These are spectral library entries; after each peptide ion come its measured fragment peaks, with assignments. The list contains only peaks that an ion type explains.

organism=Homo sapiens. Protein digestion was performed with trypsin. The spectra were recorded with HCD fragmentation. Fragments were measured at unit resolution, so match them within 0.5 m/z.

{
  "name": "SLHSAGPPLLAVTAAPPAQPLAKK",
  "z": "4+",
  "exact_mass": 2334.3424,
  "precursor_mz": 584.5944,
  "ions": [[129.1, 26, "y1-H2O"], [147.1, 7, "y1"], [173.1, 12, "a2"], [213.2, 9, "b4(2+)"], [374.4, 43, "b8(2+)"], [427.0, 9, "y8(2+)"], [430.9, 23, "b9(2+)"], [475.5, 100, "y9(2+)"], [487.5, 19, "b10(2+)"], [546.4, 9, "y11(2+)"], [553.4, 18, "b6"], [554.5, 8, "b6 isotope"], [556.5, 18, "y5"], [597.2, 14, "y12(2+)"], [646.6, 8, "y13(2+)"], [650.4, 10, "b7"], [682.1, 8, "y14(2+)"], [832.6, 7, "a9"], [852.6, 20, "y8"], [860.5, 32, "b9"], [861.5, 20, "b9 isotope"], [949.6, 52, "y9"], [950.6, 31, "y9 isotope"], [1020.6, 7, "y10"], [1044.7, 8, "b11"]]
}
Confidence in the match: 99%